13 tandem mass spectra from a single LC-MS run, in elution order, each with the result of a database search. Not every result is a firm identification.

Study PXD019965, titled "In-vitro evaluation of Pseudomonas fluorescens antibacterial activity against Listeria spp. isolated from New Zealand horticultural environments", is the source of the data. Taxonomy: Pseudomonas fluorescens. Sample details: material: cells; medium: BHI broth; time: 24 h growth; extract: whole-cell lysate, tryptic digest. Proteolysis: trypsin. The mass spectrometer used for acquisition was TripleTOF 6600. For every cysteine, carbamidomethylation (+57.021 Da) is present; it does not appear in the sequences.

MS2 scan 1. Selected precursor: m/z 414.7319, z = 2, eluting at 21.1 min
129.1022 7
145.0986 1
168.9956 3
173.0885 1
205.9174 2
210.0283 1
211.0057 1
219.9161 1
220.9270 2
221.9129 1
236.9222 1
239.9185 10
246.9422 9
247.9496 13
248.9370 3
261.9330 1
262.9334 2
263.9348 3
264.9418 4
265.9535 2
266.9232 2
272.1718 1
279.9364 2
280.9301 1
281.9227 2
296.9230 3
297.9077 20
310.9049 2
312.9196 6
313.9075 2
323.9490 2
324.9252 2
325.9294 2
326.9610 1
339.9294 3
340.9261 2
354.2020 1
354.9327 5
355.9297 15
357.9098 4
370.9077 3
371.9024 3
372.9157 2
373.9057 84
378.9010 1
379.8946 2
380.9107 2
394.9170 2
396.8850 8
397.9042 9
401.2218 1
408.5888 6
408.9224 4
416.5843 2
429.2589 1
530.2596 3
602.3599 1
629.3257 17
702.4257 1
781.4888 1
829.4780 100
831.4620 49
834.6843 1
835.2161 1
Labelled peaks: [(272.1718, "y2"), (401.2218, "y3"), (530.2596, "y4"), (629.3257, "y5")]
Proposed peptides:
- AKVEEPR	0.90
Mass error: -1.0 ppm | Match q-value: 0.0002

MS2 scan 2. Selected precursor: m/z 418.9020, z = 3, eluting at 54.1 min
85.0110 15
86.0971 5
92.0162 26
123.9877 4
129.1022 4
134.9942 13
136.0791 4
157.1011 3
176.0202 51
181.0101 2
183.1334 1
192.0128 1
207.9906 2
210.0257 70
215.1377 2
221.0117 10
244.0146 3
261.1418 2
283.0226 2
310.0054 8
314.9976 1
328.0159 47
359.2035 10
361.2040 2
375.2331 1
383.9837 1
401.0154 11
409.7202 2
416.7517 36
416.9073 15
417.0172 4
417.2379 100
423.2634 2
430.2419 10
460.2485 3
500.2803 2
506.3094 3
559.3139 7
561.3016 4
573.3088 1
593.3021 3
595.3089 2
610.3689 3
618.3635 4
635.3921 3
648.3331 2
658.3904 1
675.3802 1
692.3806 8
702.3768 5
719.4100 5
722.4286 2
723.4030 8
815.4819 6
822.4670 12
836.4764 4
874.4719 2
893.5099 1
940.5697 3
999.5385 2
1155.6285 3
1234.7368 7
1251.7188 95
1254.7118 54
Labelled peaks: [(635.3921, "y5"), (722.4286, "y6"), (836.4764, "y7"), (999.5385, "y8"), (500.2803, "y8++"), (1155.6285, "y10"), (618.3635, "y5-NH3"), (129.1022, "a2"), (86.0971, "imm(L/I)")]
Proposed peptides:
- VGVYNSPHLLR	0.90
Mass error: -3.1 ppm | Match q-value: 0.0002

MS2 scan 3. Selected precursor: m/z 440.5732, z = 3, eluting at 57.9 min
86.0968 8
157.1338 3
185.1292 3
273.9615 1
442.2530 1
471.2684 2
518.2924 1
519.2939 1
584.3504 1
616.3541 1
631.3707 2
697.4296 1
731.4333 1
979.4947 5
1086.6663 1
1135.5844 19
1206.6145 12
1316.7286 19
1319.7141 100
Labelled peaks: [(616.3541, "y5"), (979.4947, "y8"), (1135.5844, "y10"), (1206.6145, "y11"), (185.1292, "b2"), (157.1338, "a2"), (1319.7141, "prec"), (86.0968, "imm(L/I)")]
Proposed peptides:
- LAGVFTDGDLRR	0.90
Mass error: -1.2 ppm | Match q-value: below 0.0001

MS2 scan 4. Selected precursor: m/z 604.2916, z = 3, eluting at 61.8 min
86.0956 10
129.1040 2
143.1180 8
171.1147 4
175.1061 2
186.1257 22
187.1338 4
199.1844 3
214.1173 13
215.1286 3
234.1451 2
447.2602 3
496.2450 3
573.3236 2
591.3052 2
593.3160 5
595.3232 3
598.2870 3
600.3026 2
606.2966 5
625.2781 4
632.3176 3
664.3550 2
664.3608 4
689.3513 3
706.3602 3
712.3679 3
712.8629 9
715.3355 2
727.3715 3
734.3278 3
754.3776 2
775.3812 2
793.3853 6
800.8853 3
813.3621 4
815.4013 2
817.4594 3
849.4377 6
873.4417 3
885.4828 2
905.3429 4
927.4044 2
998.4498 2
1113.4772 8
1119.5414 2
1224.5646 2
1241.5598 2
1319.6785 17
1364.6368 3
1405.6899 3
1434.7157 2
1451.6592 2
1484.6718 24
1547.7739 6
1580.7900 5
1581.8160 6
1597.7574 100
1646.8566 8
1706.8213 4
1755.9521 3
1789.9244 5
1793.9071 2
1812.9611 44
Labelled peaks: [(234.1451, "y2"), (496.2450, "y4"), (625.2781, "y5"), (813.3621, "y7"), (927.4044, "y8"), (998.4498, "y9"), (1113.4772, "y10"), (1241.5598, "y11"), (1484.6718, "y13"), (1597.7574, "y14"), (214.1173, "b2"), (129.1040, "y1-H2O"), (734.3278, "y13-NH3++"), (186.1257, "a2"), (598.2870, "prec-H2O+++"), (143.1180, "int LG-CO"), (171.1147, "int LG"), (86.0956, "imm(L/I)")]
Proposed peptides:
- NVLGWKDANSTEFDSK	0.99
Mass error: -0.2 ppm | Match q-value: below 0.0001

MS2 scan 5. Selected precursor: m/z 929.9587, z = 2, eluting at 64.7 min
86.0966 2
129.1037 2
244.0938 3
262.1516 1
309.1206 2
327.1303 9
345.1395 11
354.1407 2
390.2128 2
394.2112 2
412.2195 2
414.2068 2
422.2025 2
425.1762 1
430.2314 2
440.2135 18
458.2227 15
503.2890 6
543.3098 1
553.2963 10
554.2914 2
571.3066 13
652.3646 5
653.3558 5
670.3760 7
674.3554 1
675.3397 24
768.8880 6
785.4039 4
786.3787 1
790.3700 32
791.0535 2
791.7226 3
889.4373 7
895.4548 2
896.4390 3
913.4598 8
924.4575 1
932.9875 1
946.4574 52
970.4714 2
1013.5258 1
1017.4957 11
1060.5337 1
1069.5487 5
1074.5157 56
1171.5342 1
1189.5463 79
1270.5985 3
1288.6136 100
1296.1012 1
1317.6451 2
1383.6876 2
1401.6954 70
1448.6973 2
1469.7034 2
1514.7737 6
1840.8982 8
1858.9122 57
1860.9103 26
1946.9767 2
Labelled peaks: [(262.1516, "y2"), (390.2128, "y3"), (503.2890, "y4"), (675.3397, "y6"), (790.3700, "y7"), (889.4373, "y8"), (946.4574, "y9"), (1017.4957, "y10"), (1074.5157, "y11"), (1189.5463, "y12"), (1288.6136, "y13"), (1401.6954, "y14"), (1514.7737, "y15"), (244.0938, "b2"), (345.1395, "b3"), (458.2227, "b4"), (571.3066, "b5"), (670.3760, "b6"), (785.4039, "b7"), (913.4598, "b9"), (970.4714, "b10"), (1069.5487, "b11"), (1469.7034, "b15"), (1171.5342, "y12-H2O"), (1270.5985, "y13-H2O"), (1383.6876, "y14-H2O"), (327.1303, "b3-H2O"), (440.2135, "b4-H2O"), (553.2963, "b5-H2O"), (652.3646, "b6-H2O"), (653.3558, "b6-NH3"), (895.4548, "b9-H2O"), (896.4390, "b9-NH3"), (430.2314, "a4"), (543.3098, "a5"), (1858.9122, "prec"), (86.0966, "imm(L/I)")]
Proposed peptides:
- ENTIIVDGAGVDGDIQSR	0.99
Mass error: -2.1 ppm | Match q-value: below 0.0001

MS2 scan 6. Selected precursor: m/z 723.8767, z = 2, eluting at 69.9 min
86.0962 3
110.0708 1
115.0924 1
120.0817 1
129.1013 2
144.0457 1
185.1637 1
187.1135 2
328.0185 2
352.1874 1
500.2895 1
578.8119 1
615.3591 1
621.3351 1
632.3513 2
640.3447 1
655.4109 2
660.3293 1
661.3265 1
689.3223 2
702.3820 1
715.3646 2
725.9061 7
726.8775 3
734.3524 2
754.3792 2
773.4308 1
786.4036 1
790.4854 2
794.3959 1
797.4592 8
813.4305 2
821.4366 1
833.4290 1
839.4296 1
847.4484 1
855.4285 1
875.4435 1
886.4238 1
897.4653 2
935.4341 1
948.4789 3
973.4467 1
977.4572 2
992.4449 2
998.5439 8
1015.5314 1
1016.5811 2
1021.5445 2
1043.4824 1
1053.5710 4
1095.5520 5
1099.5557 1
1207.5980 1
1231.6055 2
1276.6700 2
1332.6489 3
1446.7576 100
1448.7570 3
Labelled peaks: [(734.3524, "y6"), (847.4484, "y7"), (948.4789, "y8"), (1095.5520, "y9"), (129.1013, "y1-H2O"), (715.3646, "prec-NH3++"), (86.0962, "imm(L/I)"), (110.0708, "imm(H)"), (120.0817, "imm(F)")]
Proposed peptides:
- TLHFTITEEDLK	0.90
Mass error: -0.9 ppm | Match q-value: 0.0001

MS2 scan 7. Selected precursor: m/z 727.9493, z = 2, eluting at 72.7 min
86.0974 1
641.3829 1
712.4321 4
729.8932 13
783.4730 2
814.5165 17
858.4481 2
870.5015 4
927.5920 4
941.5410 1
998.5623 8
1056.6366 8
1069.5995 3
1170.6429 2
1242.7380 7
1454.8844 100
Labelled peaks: [(814.5165, "y7"), (927.5920, "y8"), (1056.6366, "y9"), (1242.7380, "y11"), (641.3829, "b6"), (1454.8844, "prec"), (86.0974, "imm(L/I)")]
Proposed peptides:
- LVSVELPTTIVRK	0.90
Mass error: -1.9 ppm | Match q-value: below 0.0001

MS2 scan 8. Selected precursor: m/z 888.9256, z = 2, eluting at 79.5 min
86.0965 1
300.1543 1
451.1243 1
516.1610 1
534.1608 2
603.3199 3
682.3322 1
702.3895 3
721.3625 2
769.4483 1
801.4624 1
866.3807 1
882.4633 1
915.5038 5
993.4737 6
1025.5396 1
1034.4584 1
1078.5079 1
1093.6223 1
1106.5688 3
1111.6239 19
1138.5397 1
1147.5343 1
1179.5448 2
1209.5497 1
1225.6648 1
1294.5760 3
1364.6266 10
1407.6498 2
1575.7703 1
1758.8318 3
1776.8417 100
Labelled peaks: [(1138.5397, "y10"), (1364.6266, "y12"), (300.1543, "b3"), (1034.4584, "y9-NH3"), (86.0965, "imm(L/I)")]
Proposed peptides:
- LADLPESGQMQLFDGR	0.60

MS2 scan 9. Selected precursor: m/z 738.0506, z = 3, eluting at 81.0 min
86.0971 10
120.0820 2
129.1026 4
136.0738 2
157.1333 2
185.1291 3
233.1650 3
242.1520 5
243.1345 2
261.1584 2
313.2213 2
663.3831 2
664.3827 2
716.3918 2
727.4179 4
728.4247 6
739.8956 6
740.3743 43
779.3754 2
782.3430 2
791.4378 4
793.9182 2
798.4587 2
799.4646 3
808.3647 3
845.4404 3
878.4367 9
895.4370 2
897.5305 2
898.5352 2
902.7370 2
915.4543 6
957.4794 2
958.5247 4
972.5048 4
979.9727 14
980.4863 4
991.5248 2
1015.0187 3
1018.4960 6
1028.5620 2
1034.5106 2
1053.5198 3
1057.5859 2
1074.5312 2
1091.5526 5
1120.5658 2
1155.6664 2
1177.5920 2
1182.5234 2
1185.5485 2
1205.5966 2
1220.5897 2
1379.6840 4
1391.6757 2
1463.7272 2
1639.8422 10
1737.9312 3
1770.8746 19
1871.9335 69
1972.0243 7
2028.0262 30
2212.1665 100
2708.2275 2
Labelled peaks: [(1379.6840, "y11"), (1639.8422, "y13"), (1770.8746, "y14"), (1871.9335, "y15"), (2028.0262, "y17"), (185.1291, "b2"), (242.1520, "b3"), (157.1333, "a2"), (86.0971, "imm(L/I)"), (120.0820, "imm(F)"), (136.0738, "imm(Y)")]
Proposed peptides:
- ALGVTMFLPEEDRYSLSKR	0.90
Mass error: -2.6 ppm | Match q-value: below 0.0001

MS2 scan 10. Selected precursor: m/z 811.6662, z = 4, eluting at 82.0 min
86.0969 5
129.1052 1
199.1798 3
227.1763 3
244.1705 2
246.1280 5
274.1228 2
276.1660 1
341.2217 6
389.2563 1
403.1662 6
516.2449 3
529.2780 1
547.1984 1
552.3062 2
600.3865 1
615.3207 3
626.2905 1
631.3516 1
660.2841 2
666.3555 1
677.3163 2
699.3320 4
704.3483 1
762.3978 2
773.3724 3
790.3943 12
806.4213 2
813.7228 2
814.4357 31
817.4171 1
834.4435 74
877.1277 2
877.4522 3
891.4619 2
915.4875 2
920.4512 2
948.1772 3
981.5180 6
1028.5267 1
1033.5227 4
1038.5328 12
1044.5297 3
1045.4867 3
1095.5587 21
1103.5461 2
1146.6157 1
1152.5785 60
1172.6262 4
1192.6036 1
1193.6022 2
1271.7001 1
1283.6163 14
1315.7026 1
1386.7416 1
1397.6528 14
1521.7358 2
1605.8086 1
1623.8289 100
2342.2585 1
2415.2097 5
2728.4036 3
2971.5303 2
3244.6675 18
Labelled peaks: [(915.4875, "y9"), (1044.5297, "y10"), (1172.6262, "y11"), (1271.7001, "y12"), (773.3724, "y21+++"), (2415.2097, "y22"), (877.1277, "y24+++"), (2728.4036, "y25"), (1028.5267, "y28+++"), (274.1228, "b2"), (403.1662, "b3"), (516.2449, "b4"), (615.3207, "b5"), (1193.6022, "b21++"), (246.1280, "a2"), (86.0969, "imm(L/I)")]
Proposed peptides:
- CLELVTLPIHSECSYAVVKEGANTQSLPK	0.90
Mass error: +1.3 ppm | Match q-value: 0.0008
Another precursor seems to contribute: LINMGGGFPANYITR, charge 2, m/z 812.42; its peaks: b2 227.1763, y2 276.1660, b3 341.2217, b5 529.2780, y5 666.3555, b8 790.3943, y7 834.4435, y8 981.5180, y9 1038.5328, y10 1095.5587, y11 1152.5785, y12 1283.6163

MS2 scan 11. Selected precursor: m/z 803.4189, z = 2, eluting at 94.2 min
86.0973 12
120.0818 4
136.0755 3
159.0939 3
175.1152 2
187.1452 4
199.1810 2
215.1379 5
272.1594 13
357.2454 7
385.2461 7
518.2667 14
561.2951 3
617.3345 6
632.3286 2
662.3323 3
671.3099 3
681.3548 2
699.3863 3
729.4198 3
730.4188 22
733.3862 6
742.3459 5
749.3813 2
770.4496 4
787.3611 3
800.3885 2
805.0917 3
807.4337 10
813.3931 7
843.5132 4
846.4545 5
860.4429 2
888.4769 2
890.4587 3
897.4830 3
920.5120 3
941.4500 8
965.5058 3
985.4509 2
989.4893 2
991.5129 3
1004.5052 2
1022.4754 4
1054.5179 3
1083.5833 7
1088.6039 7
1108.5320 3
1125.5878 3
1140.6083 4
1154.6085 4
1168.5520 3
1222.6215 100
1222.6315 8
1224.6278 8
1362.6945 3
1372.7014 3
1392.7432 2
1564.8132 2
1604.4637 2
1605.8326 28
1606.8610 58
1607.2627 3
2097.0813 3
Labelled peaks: [(518.2667, "y4"), (617.3345, "y5"), (1222.6215, "y11"), (662.3323, "b6"), (733.3862, "b7"), (989.4893, "b10"), (681.3548, "y12-NH3++"), (86.0973, "imm(L/I)"), (120.0818, "imm(F)"), (159.0939, "imm(W)")]
Proposed peptides:
- GIGRFMAAQGVNWAK	0.90
Mass error: -0.8 ppm | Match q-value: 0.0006

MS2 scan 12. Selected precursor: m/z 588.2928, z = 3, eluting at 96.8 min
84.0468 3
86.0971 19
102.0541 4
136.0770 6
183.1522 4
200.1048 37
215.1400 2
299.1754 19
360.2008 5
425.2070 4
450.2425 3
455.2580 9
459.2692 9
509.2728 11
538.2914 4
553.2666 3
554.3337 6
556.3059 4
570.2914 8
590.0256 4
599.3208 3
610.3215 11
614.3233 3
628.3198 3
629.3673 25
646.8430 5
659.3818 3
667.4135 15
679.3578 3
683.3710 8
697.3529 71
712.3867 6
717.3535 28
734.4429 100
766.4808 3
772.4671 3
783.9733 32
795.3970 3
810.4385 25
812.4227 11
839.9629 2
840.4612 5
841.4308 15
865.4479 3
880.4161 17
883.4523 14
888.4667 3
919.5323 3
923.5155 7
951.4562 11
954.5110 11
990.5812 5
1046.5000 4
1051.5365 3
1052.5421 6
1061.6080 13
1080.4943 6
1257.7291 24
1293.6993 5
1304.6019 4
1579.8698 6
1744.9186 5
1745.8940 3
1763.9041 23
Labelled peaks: [(360.2008, "y3"), (459.2692, "y4"), (717.3535, "y6"), (880.4161, "y7"), (951.4562, "y8"), (1080.4943, "y9"), (299.1754, "b3"), (570.2914, "b6"), (683.3710, "b7"), (812.4227, "b8"), (883.4523, "b9"), (1046.5000, "b10"), (1304.6019, "b12"), (553.2666, "b6-NH3"), (795.3970, "b8-NH3"), (865.4479, "b9-H2O"), (86.0971, "imm(L/I)"), (102.0541, "imm(E)"), (136.0770, "imm(Y)")]
Proposed peptides:
- QGLGDVIEAYEEVANR	0.99
Mass error: +1.8 ppm | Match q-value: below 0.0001
Another precursor seems to contribute: ELEALGVEILSTGGTFK, charge 3, m/z 588.65; its peaks: y5 509.2728, y6 610.3215, y7 697.3529, b7 712.3867, y8 810.4385, b8 841.4308, y9 923.5155, b9 954.5110

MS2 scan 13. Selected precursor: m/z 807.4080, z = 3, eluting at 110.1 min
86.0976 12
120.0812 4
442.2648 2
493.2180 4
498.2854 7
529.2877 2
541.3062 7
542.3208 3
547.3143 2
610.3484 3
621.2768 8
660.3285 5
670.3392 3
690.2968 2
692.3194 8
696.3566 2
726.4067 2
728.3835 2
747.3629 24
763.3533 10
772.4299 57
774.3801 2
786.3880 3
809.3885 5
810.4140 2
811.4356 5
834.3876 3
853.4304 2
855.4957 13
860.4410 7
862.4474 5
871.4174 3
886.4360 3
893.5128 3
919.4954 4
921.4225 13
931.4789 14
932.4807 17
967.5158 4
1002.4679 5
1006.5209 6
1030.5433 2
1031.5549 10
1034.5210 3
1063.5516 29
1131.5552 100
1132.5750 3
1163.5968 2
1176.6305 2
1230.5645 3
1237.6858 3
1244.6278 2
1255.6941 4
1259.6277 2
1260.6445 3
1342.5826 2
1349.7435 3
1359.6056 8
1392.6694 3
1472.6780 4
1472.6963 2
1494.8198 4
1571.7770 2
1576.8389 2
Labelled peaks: [(660.3285, "y5"), (747.3629, "y6"), (860.4410, "y7"), (931.4789, "y8"), (1030.5433, "y9"), (774.3801, "y13++"), (442.2648, "b4"), (726.4067, "b7"), (1131.5552, "b10"), (1259.6277, "b11"), (1472.6963, "b13-NH3"), (86.0976, "imm(L/I)"), (120.0812, "imm(F)")]
Proposed peptides:
- TVQLVNAFEEQMVALSDEQLR	0.50
- TVQIVNAFEEQMVALSDEQLR	0.50